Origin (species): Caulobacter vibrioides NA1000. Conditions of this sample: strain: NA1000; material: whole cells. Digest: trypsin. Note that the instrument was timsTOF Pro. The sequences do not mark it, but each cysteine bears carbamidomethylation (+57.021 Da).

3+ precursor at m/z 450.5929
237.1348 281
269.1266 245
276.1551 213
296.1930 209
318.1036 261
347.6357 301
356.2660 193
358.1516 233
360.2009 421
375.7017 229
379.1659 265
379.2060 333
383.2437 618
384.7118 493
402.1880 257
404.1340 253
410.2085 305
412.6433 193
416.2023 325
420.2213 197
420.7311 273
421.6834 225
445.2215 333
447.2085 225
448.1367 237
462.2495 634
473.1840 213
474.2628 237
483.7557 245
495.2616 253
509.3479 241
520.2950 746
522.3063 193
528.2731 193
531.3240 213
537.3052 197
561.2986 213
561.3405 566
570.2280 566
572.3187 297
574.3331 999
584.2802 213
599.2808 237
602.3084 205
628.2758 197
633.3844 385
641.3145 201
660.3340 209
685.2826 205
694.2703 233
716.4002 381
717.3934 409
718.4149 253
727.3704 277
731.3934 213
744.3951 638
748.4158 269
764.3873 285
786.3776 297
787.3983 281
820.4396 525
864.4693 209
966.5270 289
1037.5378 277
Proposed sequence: KIAAFADLHHVK - 0.99
Modified residues: none
Precursor mass error: -3.5 ppm
Backbone bonds with an ion: 7 of 11
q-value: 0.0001
Protein match: D-mannonate dehydratase CC0532 (CC_0532, Q9AAR4)
Measured neutral mass: 1348.757 Da
Order not shown by the fragments: K1-A3, H10-K12
Peak annotations: {"296.1930": "b3-NH3+", "383.2437": "y3+", "483.7557": "y8++", "520.2950": "y4+", "531.3240": "b5+", "633.3844": "y5+", "717.3934": "b7+", "731.3934": "y6-NH3+", "748.4158": "y6+", "966.5270": "y8+", "1037.5378": "y9+"}